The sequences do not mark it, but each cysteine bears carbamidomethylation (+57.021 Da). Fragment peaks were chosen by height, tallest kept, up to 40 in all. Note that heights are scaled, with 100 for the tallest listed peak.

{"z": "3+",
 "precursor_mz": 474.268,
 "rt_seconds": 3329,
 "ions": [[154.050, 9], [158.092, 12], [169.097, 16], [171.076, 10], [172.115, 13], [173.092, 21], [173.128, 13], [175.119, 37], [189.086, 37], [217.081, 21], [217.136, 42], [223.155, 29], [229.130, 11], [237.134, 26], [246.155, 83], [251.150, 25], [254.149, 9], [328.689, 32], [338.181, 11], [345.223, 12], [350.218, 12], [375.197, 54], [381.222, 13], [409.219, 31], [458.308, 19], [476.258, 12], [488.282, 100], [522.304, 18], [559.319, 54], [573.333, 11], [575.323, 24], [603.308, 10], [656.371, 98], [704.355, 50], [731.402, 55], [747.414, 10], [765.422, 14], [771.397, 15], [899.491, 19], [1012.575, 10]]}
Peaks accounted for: 158.092 [y1-NH3], 169.097 [internal PA], 173.092 [b2], 175.119 [y1], 223.155 [internal HI-CO], 229.130 [y2-NH3], 237.134 [internal VH], 246.155 [y2], 251.150 [internal HI], 254.149 [b3-H2O], 328.689 [y6++], 338.181 [internal TVH], 350.218 [internal VHI], 375.197 [y3], 381.222 [a4], 409.219 [b4], 488.282 [y4], 522.304 [b5], 559.319 [y5], 575.323 [y10++], 656.371 [y6], 747.414 [b7-H2O], 765.422 [b7], 771.397 [y7], 899.491 [y8], 1012.575 [y9]
Matches: {"ATVHIKDPALEAR": 0.99}
Mods: none | Theoretical neutral mass: 1419.7834 Da | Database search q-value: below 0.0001 | Protein match: Uncharacterized protein (SPO3431, Q5LMY1) | Protein positions: 116-128 | Protein's organism: Ruegeria pomeroyi | Measured neutral mass: 1419.782 Da
Probably mixed in: SEGTDLGLR (2+, m/z 474.24): 217.081 [b2], 345.223 [y3], 458.308 [y4], 573.333 [y5], 731.402 [y7]

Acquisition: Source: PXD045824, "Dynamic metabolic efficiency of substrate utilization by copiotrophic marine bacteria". The study covers Alteromonas macleodii and Ruegeria pomeroyi DSS-3. Digestion was done with trypsin. The spectra were recorded on Orbitrap Fusion.